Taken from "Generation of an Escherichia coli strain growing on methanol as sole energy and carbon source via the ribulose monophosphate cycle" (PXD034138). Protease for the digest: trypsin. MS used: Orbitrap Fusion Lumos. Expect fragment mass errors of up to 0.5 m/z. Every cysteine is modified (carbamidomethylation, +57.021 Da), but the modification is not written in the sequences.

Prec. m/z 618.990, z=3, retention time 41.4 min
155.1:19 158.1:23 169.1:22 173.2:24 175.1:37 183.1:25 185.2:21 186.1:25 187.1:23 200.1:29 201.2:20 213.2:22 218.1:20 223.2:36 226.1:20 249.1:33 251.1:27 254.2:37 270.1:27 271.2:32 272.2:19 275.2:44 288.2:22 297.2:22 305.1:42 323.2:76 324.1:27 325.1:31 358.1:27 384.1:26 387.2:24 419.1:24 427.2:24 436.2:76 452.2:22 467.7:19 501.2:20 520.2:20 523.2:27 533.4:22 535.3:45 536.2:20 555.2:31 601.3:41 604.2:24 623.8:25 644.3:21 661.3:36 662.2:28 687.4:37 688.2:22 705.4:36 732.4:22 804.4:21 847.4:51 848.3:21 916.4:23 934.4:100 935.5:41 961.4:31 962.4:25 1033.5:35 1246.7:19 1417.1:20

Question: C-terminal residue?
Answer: Lysine, i.e. K.

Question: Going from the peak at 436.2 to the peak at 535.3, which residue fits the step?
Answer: The spacing of 99.1 matches valine (V), whose residue mass is 99.1.

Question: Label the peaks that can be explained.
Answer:
y2 218.1
y3 275.2
y8 847.4
y9 934.4
y9(2+) 467.7
y10 1033.5
y13(2+) 661.3
b2 186.1
b3 323.2
b4 436.2
b5 535.3
b11(2+) 533.4
y2-H2O 200.1
y4-NH3 387.2
y6-H2O 644.3
y9-H2O 916.4
b3-H2O 305.1
b4-NH3 419.1
b7-H2O 705.4
b8-H2O 804.4
b9-H2O(2+) 452.2
a2 158.1
b5 iso1 536.2
y8 iso1 848.3
y9 iso1 935.5

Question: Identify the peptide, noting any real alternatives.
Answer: NAHLVSTVVSGKEEEGAK 99%

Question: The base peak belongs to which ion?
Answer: For m/z 934.4, the assignment is y9: the last 9 residues (SGKEEEGAK), charge 1+.

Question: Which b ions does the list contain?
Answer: b2, b3, b4, b5 and b11.

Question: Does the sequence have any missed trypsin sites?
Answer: Missed sites: 1, after K12.

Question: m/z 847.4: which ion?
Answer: That peak, m/z 847.4, is y8: the last 8 residues (GKEEEGAK), charge 1+.